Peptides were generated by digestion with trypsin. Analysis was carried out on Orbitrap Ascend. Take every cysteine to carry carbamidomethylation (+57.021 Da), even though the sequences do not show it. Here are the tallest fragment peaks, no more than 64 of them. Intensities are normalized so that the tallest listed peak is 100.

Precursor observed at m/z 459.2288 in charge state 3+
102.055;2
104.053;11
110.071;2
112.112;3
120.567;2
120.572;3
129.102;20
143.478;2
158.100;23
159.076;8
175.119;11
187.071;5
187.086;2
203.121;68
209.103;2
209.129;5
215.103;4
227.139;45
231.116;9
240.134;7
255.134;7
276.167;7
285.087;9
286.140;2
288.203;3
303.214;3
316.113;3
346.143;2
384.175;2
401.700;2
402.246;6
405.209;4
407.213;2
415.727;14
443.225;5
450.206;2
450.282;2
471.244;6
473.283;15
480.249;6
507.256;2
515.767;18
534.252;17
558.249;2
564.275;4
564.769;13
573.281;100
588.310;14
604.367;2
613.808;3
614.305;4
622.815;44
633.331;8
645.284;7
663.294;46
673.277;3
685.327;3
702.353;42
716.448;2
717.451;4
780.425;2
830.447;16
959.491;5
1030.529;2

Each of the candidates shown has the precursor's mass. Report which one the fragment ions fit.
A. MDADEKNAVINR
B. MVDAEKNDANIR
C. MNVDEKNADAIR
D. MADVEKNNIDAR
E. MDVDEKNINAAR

Choice B, MVDAEKNDANIR. Matched b and y ions by option: 3 for A, 16 for B, 3 for C, 8 for D and 5 for E.

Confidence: probable, 90%
Labelled peaks: 573.281 -> y10++, 203.121 -> a2, 622.815 -> y11++, 702.353 -> y6, 515.767 -> y9++, 830.447 -> y7, 473.283 -> y4, 588.310 -> y5, 415.727 -> y7++, 564.769 -> y10-NH3++, 104.053 -> M immonium, 175.119 -> y1, 231.116 -> b2, 159.076 -> internal DA-CO, 480.249 -> y8++, 402.246 -> y3, 471.244 -> y8-H2O++, 187.071 -> internal DA, 443.225 -> internal AEKN, 959.491 -> y8, 564.275 -> y10-H2O++, 614.305 -> y11-NH3++, 215.103 -> internal VD, 685.327 -> y6-NH3, 288.203 -> y2, 316.113 -> internal DAE, 613.808 -> y11-H2O++, 407.213 -> y7-NH3++, 346.143 -> b3, 507.256 -> y9-NH3++, 286.140 -> internal VDA, 102.055 -> E immonium, 1030.529 -> y9